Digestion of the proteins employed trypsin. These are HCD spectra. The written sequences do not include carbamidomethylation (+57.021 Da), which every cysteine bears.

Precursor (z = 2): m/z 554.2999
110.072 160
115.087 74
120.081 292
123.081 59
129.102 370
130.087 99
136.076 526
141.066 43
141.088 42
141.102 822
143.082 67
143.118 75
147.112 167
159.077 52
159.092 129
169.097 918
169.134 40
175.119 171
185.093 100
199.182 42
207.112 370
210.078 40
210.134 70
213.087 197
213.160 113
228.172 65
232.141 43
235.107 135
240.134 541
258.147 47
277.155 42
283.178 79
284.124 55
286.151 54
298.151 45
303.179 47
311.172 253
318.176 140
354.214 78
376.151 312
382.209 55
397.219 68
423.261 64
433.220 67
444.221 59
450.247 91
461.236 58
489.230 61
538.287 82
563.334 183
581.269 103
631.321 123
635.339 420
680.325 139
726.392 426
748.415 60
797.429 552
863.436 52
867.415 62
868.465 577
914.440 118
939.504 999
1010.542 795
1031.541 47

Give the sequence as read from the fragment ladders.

The neutral mass calculated from the precursor m/z 554.2999 and charge 2+ is 1106.585 Da.

The y ions, taken from the C-terminus, build up from water plus a proton (19.018):
y1 175.119: +156.101 = R
y2 303.179: +128.060 = Q
y3 450.247: +147.068 = F
y4 563.334: +113.087 = L/I
y5 726.392: +163.058 = Y
y6 797.429: +71.037 = A
y7 868.465: +71.036 = A
y8 939.504: +71.039 = A
y9 1010.542: +71.038 = A
Step from the final y ion to the whole peptide (MH+): 97.05 = P

We read the b series from the N-terminus, starting from a proton (1.007):
b2 169.097: +168.090 = tentatively A + P, order unknown
b3 240.134: +71.037 = A
b4 311.172: +71.038 = A
b5 382.209: +71.037 = A

The peptide that matches is PAAAAYLFQR, with a calculated mass of 1106.587 Da. The steps do not tell L from I, so the letters chosen there are not shown by the ladders.

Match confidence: very strong, 99%
Fragment assignments:
ion	m/z
y8	939.50
b2	169.10
a2	141.10
y9	1010.54
y7	868.47
y6	797.43
b3	240.13
Y immonium	136.08
y5	726.39
AY-CO internal	207.11
F immonium	120.08
b4	311.17
y4	563.33
y1	175.12
AY internal	235.11
y3	450.25
a4	283.18
a5	354.21
AA-CO internal	115.09
y3-NH3	433.22
AA internal	143.08
b5	382.21
y2-NH3	286.15
y2	303.18
YL internal	277.16